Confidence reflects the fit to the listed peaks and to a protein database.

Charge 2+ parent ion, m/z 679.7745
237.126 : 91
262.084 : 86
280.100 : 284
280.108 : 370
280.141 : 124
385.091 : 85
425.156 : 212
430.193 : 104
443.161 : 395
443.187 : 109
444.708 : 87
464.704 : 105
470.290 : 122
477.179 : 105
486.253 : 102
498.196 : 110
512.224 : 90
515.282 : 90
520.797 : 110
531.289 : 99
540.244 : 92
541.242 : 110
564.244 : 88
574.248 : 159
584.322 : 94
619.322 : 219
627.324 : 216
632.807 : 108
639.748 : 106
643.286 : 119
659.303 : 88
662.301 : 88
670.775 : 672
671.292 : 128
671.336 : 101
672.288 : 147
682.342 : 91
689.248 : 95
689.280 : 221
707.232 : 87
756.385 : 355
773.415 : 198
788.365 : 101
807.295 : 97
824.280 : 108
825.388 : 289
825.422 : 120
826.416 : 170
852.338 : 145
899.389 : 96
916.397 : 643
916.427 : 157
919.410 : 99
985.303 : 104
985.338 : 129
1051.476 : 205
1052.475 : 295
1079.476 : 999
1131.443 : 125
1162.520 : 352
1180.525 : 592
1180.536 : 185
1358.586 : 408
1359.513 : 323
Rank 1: GAVKGGNDGC[Carbamidomethyl]YTC[Carbamidomethyl] (prob. 65%)
Observed mass: 1357.534 Da
Fragment annotation: 280.100 is y2; 443.161 is y3; 1131.443 is y10; 584.322 is b7; 756.385 is b9; 916.397 is b10; 1079.476 is b11; 540.244 is b11^2; 1180.525 is b12; 262.084 is y2-18; 425.156 is y3-18; 985.303 is y9-18; 899.389 is b10-17; 1162.520 is b12-18; 1051.476 is a11; 670.775 is p-18^2

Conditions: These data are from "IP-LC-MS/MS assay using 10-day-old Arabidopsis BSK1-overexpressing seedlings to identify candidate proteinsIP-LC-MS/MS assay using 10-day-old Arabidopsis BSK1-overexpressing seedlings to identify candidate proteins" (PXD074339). This sample is of Arabidopsis thaliana origin. Proteolysis: trypsin. MS/MS on timsTOF Pro, fragmentation by CID.